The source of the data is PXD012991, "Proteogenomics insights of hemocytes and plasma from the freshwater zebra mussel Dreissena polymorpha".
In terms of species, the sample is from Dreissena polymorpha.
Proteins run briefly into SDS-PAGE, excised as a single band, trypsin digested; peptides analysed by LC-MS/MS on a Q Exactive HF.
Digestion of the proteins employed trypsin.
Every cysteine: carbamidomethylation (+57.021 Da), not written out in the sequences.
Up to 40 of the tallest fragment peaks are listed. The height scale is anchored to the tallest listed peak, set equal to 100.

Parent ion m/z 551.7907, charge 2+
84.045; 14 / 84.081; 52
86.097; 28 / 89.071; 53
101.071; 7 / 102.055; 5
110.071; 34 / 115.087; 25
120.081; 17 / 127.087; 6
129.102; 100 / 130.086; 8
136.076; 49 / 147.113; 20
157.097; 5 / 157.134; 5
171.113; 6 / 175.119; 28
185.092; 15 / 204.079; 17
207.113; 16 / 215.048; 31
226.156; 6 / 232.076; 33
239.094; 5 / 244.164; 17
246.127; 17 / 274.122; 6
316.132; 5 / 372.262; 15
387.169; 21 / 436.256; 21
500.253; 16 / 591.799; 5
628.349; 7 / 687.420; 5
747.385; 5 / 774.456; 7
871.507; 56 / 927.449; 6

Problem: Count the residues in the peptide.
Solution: The peptide is 10 residues long.

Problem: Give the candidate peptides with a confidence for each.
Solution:
1. ACPSMALKPK: 0.99

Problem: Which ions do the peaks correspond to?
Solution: 147.113 y1, 244.164 y2, 372.262 y3, 687.420 y6, 774.456 y7, 871.507 y8, 436.256 y8(2+), 232.076 b2, 129.102 y1-H2O, 130.086 y1-NH3, 226.156 y2-H2O, 204.079 a2, 316.132 int. PSM, 387.169 int. PSMA, 500.253 int. PSMAL, 628.349 int. PSMALK, 84.081 imm. K-NH3, 86.097 imm. L/I

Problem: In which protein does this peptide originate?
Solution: Peptidase C14 caspase domain-containing protein (DPMN_159007, A0A9D4EMG6), residues 166 to 175 (not unique: other genes encoding it, 1).

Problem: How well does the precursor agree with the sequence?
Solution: Calculation gives m/z 551.7910, hence an error of -0.6 ppm.